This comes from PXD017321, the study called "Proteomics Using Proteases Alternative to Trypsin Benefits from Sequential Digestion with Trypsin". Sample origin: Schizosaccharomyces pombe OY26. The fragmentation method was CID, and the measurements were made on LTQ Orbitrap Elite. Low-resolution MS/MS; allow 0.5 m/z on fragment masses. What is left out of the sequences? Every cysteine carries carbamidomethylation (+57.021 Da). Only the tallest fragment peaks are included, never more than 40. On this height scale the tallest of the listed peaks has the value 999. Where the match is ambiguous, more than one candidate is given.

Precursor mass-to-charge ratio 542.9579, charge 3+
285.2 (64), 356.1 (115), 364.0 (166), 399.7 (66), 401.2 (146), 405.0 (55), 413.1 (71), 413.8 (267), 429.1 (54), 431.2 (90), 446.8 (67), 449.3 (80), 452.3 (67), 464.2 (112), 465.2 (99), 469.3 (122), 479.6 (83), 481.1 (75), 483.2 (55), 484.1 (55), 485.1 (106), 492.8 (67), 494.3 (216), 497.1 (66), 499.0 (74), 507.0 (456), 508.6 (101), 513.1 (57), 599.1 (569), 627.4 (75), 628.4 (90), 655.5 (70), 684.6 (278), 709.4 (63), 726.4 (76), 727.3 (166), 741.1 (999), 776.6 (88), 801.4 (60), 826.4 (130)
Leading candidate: DVREQVVWALGNIAG
Match probability: 0.99
Elemental formula: C72H115N21O22; Theoretical neutral mass: 1625.8526 Da; Mass error: -0.4 ppm; Bond coverage: 9 of 14; Protein: Importin subunit alpha-2 (imp1, O94374); Residues: 177-191; Protein's organism: Schizosaccharomyces pombe; Measured neutral mass: 1625.852 Da; Residues whose order the peaks leave open: D1-Q5, A9-L10
Annotation: 356.1: y(4)-H2O | 413.8: b(7)++ | 431.2: y(5) | 483.2: b(4)-NH3 | 507.0: b(8)++ | 599.1: b(10)++ | 627.4: b(11)++ | 628.4: b(5) | 684.6: b(12)++ | 709.4: b(6)-H2O | 727.3: b(6) | 741.1: b(13)++ | 776.6: b(14)++ | 801.4: y(8) | 826.4: b(7)